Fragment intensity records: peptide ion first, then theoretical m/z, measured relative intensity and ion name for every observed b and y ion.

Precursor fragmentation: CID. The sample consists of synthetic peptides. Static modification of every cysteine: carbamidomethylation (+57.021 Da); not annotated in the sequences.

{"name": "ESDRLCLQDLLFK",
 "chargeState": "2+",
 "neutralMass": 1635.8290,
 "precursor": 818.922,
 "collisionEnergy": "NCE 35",
 "productMz": [294.181,332.109,381.166,407.265,438.763,520.349,559.251,575.320,601.294,615.793,635.376,653.371,672.335,710.884,745.869,754.401,761.325,763.435,874.409,876.519,1002.467,1036.550,1117.494,1149.634,1230.578,1305.735,1343.662,1490.731],
 "i": [35,2,2,20,2,59,44,4,6,11,15,42,10,12,24,32,10,33,11,7,15,4,100,8,28,2,78,33],
 "ion": ["y2","b3","b6^2+","y3","y7^2+","y4","b9^2+","y9^2+","b5","b10^2+","y5","y10^2+","b11^2+","y11^2+","b12^2+","y12^2+","b6","y6","b7","y7","b8","y8","b9","y9","b10","y10","b11","b12"]}

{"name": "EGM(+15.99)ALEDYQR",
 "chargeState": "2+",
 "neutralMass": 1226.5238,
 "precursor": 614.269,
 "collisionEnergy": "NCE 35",
 "productMz": [175.119,187.071,303.178,334.107,405.144,412.201,447.719,466.241,518.228,521.237,549.748,581.268,647.271,710.310,762.297,823.394,894.432,925.361,1041.467,1053.419,1098.488],
 "i": [2,1,8,3,3,1,1,14,9,9,2,45,4,100,2,26,18,1,1,3,1],
 "ion": ["y1","b2","y2","b3","b4","y6^2+","y7^2+","y3","b5","y8^2+","y9^2+","y4","b6","y5","b7","y6","y7","b8","y8","b9","y9"]}

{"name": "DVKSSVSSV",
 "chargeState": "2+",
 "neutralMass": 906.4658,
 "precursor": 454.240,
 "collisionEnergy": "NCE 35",
 "productMz": [205.118,215.103,259.134,292.150,308.669,343.198,347.193,352.185,391.219,395.701,430.230,478.251,517.262,565.283,616.330,693.378,703.362,790.394,792.446],
 "i": [22,37,1,32,1,11,1,1,5,15,4,3,6,24,53,100,36,41,1],
 "ion": ["y2","b2","b5^2+","y3","b6^2+","b3","y7^2+","b7^2+","y4","b8^2+","b4","y5","b5","y6","b6","y7","b7","b8","y8"]}

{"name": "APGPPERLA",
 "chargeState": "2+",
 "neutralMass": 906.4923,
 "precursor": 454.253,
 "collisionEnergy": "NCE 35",
 "productMz": [169.097,203.139,226.119,293.171,323.171,341.698,353.188,359.240,370.208,409.730,418.735,488.283,549.267,585.336,682.388,705.368,739.410,818.452,836.462],
 "i": [9,1,4,5,2,55,2,3,51,14,100,4,1,75,15,1,48,1,1],
 "ion": ["b2","y2","b3","y5^2+","b4","y6^2+","b7^2+","y3","y7^2+","b8^2+","y8^2+","y4","b6","y5","y6","b7","y7","b8","y8"]}

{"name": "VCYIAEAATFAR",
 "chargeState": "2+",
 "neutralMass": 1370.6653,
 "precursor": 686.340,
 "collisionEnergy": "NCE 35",
 "productMz": [246.156,260.106,383.198,393.224,423.170,475.259,494.272,536.254,556.790,565.309,607.291,636.346,736.333,765.389,807.371,836.426,878.408,949.510,979.455,1112.573,1126.524,1197.561,1272.604],
 "i": [7,27,1,29,39,1,59,31,3,46,25,53,18,58,27,100,34,49,9,84,4,5,1],
 "ion": ["y2","b2","y7^2+","y3","b3","y9^2+","y4","b4","y10^2+","y5","b5","y6","b6","y7","b7","y8","b8","y9","b9","y10","b10","b11","y11"]}

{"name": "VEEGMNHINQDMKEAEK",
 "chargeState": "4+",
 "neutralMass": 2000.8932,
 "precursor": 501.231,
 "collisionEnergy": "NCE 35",
 "productMz": [147.113,202.115,229.118,276.155,284.137,302.669,326.824,347.193,358.161,368.189,399.166,402.533,415.182,425.702,476.235,486.233,489.732,509.562,512.729,529.913,546.753,548.920,552.577,576.256,576.759,603.295,604.330,619.270,634.272,634.949,660.266,671.825,699.792,728.846,735.371,797.325,850.398,910.409,1024.452,1092.499,1152.510],
 "i": [1,4,41,1,1,1,1,2,6,57,1,1,1,2,4,4,4,1,1,3,10,53,1,1,1,10,3,3,14,100,1,2,1,2,1,1,1,2,1,1,1],
 "ion": ["y1","y5^3+","b2","y2","y7^3+","y5^2+","y8^3+","y3","b3","y6^2+","b7^2+","y10^3+","b4","y7^2+","y4","y12^3+","y8^2+","b13^3+","b9^2+","y13^3+","y9^2+","y14^3+","b14^3+","b15^3+","b10^2+","y10^2+","y5","b16^3+","b11^2+","y16^3+","b6","y11^2+","b12^2+","y12^2+","y6","b7","y7","b8","b9","y9","b10"]}

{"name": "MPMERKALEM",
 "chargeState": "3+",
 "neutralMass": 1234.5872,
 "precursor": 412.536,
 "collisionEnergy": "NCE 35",
 "productMz": [150.058,229.101,279.101,296.162,323.146,360.141,374.213,387.193,422.712,438.734,479.254,489.184,504.254,543.775,552.781,591.317,645.285,747.418,773.380,844.417,876.461,957.501],
 "i": [1,1,2,1,1,1,2,1,1,1,2,1,8,6,100,3,1,1,1,1,1,1],
 "ion": ["y1","b2","y2","y5^2+","b5^2+","b3","y6^2+","b6^2+","b7^2+","y7^2+","b8^2+","b4","y8^2+","b9^2+","y9^2+","y5","b5","y6","b6","b7","y7","b8"]}